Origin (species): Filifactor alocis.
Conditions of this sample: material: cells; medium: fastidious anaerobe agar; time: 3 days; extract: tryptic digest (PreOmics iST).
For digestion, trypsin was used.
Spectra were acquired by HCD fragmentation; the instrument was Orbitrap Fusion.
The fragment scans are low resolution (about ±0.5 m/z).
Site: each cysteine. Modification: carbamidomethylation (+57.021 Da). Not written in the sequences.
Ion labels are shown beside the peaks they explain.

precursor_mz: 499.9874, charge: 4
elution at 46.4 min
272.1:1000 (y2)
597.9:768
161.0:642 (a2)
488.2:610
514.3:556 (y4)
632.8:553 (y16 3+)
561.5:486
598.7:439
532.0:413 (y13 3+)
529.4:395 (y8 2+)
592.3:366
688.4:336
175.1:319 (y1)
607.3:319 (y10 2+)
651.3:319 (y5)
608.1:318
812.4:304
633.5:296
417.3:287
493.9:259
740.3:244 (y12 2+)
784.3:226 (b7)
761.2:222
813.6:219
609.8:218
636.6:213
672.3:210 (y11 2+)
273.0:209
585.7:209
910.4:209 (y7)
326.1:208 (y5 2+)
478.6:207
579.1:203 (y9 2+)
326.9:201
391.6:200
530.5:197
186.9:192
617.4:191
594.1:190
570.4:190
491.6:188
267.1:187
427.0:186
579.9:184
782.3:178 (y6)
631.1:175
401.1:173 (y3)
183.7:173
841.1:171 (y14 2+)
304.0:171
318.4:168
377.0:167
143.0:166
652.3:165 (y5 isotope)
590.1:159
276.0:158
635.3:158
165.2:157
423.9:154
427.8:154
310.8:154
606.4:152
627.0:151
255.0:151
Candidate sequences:
1) TSQSNHEGVFQMHLEPR: firm
Theoretical neutral mass: 1995.9221 Da
Bond coverage: 15 of 16
Protein match: Lipoprotein (HMPREF0389_01111, D6GQY3)
Position in protein: 88-104
Protein's organism: Filifactor alocis
Neutral mass: 1995.920 Da
Order not fixed by the main ion series: S2-Q3